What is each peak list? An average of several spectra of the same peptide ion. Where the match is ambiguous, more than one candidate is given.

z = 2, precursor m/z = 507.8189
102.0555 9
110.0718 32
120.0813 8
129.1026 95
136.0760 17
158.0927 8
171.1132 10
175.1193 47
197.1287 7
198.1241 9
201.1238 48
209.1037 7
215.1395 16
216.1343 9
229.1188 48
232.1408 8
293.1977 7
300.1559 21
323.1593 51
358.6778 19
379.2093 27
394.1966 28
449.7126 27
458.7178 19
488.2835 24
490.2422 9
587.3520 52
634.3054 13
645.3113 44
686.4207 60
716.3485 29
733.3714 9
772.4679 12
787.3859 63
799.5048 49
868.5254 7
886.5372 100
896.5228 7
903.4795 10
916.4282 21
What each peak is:
175.12 y1
488.28 y4
587.35 y5
686.42 y6
799.50 y7
886.54 y8
216.13 b2
158.09 y1-NH3
868.53 y8-H2O
198.12 b2-H2O
102.06 Imm-E
Proposed sequence: KSIVVAIER
How sure: high
Alternative assignments: none found
Mods: none
Molecular formula: C45H83N13O13
Monoisotopic mass: 1013.6233 Da
Organism: Escherichia coli
Residues the ladder does not order: A6-E8

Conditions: The sample was sourced from Escherichia coli. Precursor fragmentation: HCD.